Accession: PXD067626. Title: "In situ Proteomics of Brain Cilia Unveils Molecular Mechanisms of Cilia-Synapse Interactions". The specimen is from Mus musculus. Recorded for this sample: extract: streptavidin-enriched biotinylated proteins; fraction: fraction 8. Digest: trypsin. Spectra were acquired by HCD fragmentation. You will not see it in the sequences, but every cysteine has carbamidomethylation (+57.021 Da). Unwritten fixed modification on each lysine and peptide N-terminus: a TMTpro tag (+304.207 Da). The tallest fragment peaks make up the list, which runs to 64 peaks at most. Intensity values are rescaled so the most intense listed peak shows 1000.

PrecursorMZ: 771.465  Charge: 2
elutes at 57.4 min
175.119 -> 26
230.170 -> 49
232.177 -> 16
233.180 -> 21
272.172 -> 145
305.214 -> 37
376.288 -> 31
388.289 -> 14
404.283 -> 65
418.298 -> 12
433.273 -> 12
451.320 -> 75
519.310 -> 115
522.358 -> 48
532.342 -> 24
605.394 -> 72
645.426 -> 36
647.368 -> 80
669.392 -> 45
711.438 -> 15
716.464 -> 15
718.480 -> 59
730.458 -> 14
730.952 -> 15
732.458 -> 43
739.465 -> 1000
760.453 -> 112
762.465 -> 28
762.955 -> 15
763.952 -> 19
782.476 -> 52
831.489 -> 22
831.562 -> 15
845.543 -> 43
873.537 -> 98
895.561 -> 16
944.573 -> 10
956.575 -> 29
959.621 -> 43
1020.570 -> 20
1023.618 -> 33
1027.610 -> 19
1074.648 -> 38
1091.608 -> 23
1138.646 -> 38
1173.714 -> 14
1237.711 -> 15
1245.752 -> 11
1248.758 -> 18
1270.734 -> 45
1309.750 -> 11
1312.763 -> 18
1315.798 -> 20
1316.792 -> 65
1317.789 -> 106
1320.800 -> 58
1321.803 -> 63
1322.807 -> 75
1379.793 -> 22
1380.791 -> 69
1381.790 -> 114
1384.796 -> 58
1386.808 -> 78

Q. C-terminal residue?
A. That is lysine (K).

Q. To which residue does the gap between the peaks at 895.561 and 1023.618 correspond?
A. A gap of 128.057 fits glutamine (Q), residue mass 128.059.

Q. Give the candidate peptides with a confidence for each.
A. VDQIIM(+15.99)AK
Est. probability: 99%

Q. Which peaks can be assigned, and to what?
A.
mz,ion
739.465,parent-CH4SO^2+
519.310,b2
760.453,b4
873.537,b5
647.368,b3
451.320,y1
605.394,y3-CH4SO
404.283,b1
718.480,y4-CH4SO
782.476,y4
522.358,y2
669.392,y3
845.543,a5
959.621,y6-CH4SO
732.458,a4
1138.646,y7
1074.648,y7-CH4SO
305.214,tag ion
1023.618,y6
376.288,a1
956.575,b6-CH4SO
762.465,parent-H2O^2+
1091.608,b7
1020.570,b6
1027.610,b7-CH4SO
895.561,y5
762.955,parent-NH3^2+
831.562,y5-CH4SO

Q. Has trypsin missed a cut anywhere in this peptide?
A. None were missed.

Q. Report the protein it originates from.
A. T-complex protein 1 subunit theta (Cct8, P42932), residues 521 to 528; the same sequence is also encoded elsewhere (other genes: 1).